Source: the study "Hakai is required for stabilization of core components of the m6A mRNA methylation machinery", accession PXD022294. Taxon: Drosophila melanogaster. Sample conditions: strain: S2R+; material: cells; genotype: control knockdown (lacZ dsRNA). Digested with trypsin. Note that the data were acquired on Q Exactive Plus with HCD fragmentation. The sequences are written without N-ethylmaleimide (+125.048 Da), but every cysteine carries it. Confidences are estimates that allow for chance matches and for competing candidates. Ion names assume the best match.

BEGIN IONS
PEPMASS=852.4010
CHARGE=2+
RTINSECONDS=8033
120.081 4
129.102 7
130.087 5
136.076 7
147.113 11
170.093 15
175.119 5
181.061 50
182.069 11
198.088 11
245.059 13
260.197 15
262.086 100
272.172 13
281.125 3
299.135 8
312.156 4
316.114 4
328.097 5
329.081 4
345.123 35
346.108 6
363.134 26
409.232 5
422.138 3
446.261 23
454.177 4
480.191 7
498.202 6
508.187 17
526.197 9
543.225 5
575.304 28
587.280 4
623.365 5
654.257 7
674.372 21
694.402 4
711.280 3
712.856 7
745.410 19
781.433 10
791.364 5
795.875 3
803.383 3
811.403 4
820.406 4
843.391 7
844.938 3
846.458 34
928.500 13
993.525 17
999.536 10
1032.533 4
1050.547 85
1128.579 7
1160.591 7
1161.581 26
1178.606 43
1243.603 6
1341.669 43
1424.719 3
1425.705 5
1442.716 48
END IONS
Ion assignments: {"147.11": "y1 +K", "260.20": "y2 +I", "446.26": "y4 +GE", "575.30": "y5 +E", "674.37": "y6 +V", "745.41": "y7 +A", "846.46": "y8 +T", "993.53": "y9 +F", "1050.55": "y10 +G", "1178.61": "y11 +Q", "1341.67": "y12 +Y", "1442.72": "y13 +T", "262.09": "b2 +NM[Oxidation]", "363.13": "b3 +T", "526.20": "b4 +Y", "654.26": "b5 +Q", "711.28": "b6 +G", "129.10": "y1-H2O", "130.09": "y1-NH3", "1032.53": "y10-H2O", "1160.59": "y11-H2O", "1161.58": "y11-NH3", "1424.72": "y13-H2O", "712.86": "y13-H2O²⁺", "198.09": "b2-CH4SO", "245.06": "b2-NH3", "299.14": "b3-CH4SO", "345.12": "b3-H2O", "346.11": "b3-NH3", "508.19": "b4-H2O", "498.20": "a4", "820.41": "precursor-CH4SO²⁺", "843.39": "precursor-H2O²⁺", "316.11": "int. EGE", "120.08": "F immonium", "136.08": "Y immonium"}
Best hit: NM[Oxidation]TYQGFTAVEGEIK (0.99)
PTMs: oxidation on M2
Calculated monoisotopic mass: 1702.7872 Da
Precursor error: +0.1 ppm
Cleavages seen: 12 of 14
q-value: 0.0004
Measured neutral mass: 1702.787 Da